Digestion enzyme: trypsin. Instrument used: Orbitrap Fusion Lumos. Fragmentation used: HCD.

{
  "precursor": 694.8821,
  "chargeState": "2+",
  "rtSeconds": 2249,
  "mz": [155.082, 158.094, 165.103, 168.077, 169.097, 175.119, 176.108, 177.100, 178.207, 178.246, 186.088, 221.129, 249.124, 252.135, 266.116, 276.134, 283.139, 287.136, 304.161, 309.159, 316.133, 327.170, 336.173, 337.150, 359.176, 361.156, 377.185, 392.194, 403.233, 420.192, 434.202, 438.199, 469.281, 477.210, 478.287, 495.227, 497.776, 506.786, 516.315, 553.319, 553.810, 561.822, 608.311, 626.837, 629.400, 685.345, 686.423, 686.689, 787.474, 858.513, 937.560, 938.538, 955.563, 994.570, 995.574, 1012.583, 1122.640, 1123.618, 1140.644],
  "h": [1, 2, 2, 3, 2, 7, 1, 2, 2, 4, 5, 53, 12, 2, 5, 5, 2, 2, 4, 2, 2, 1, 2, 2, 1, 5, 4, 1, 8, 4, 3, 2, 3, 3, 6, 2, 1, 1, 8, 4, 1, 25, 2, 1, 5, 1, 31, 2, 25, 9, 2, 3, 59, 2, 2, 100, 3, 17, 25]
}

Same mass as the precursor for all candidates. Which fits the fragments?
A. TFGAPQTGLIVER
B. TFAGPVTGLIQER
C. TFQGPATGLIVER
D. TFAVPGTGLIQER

TFQGPATGLIVER, choice C.

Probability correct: 0.99
Explained peaks:
| m/z | ion |
|---|---|
| 1012.583 | y10 |
| 955.563 | y9 |
| 221.129 | a2 |
| 686.423 | y6 |
| 1140.644 | y11 |
| 787.474 | y7 |
| 561.822 | y11-H2O(2+) |
| 1123.618 | y11-NH3 |
| 249.124 | b2 |
| 858.513 | y8 |
| 403.233 | y3 |
| 516.315 | y4 |
| 175.119 | y1 |
| 478.287 | y9(2+) |
| 186.088 | int(QG) |
| 276.134 | int(FQ) |
| 629.400 | y5 |
| 377.185 | b3 |
| 304.161 | y2 |
| 434.202 | b4 |
| 469.281 | y9-H2O(2+) |
| 1122.640 | y11-H2O |
| 938.538 | y9-NH3 |
| 995.574 | y10-H2O M+1 |
| 169.097 | int(PA) |
| 158.094 | y1-NH3 |
| 994.570 | y10-H2O |
| 287.136 | y2-NH3 |
| 283.139 | int(QGP) |
| 937.560 | y9-H2O |
| 359.176 | b3-H2O |
| 506.786 | y10(2+) |
| 327.170 | int(GPAT) |
| 155.082 | int(GP) |